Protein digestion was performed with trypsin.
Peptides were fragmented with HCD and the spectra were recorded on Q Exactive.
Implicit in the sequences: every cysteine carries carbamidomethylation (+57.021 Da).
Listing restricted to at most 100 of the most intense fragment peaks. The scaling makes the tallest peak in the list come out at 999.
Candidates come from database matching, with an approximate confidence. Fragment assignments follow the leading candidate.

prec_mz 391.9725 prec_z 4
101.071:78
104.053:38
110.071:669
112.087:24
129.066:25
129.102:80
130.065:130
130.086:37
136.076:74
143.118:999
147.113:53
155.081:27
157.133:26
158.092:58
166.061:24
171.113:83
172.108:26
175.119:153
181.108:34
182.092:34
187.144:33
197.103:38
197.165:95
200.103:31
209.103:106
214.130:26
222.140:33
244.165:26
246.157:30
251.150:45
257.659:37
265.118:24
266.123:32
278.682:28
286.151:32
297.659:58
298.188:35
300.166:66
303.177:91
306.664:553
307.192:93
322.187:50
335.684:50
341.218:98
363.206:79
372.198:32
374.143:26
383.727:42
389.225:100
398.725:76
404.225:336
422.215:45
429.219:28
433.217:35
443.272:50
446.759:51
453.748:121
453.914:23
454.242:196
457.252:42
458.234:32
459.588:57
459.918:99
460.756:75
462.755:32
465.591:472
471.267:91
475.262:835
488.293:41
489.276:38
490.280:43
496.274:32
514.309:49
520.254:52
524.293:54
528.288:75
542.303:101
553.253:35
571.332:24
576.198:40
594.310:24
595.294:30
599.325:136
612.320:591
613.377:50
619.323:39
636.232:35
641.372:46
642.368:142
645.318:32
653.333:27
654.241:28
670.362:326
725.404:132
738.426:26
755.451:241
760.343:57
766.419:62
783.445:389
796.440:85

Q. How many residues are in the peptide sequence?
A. 16 residues.

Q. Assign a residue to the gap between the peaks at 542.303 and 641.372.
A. Observed difference: 99.069. Matching residue: valine (V). Residue mass: 99.068.

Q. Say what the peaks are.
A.
* 175.119 = y1 +R
* 246.157 = y2 +A
* 303.177 = y3 +G
* 404.225 = y4 +T
* 475.262 = y5 +A
* 612.320 = y6 +H
* 306.664 = y6++
* 725.404 = y7 +L
* 363.206 = y7++
* 796.440 = y8 +A
* 398.725 = y8++
* 462.755 = y9++ +Q
* 465.591 = y14+++
* 171.113 = b2 +GI
* 542.303 = b6
* 641.372 = b7 +V
* 158.092 = y1-NH3
* 286.151 = y3-NH3
* 457.252 = y5-H2O
* 458.234 = y5-NH3
* 594.310 = y6-H2O
* 595.294 = y6-NH3
* 297.659 = y6-H2O++
* 453.748 = y9-H2O++
* 454.242 = y9-NH3++
* 524.293 = b6-H2O
* 143.118 = a2
* 514.309 = a6
* 613.377 = a7
* 129.066 = internal GA
* 172.108 = internal QA-CO
* 181.108 = internal HA-CO
* 200.103 = internal QA
* 209.103 = internal HA
* 214.130 = internal GR
* 251.150 = internal LH
* 322.187 = internal ALH
* 372.198 = internal GRGT
* 101.071 = imm. Q
* 110.071 = imm. H
* 112.087 = imm. R-NH3

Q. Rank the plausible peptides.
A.
  GIGRGTVQALHATGAR: near certain

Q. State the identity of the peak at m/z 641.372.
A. m/z 641.372: b7, the first 7 residues (GIGRGTV), charge 1+.

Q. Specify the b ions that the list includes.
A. b2, b6 and b7.

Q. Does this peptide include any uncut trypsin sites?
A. 1 found, after R4.

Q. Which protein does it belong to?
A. L-xylulose reductase (DCXR, Q7Z4W1), residues 18 to 33.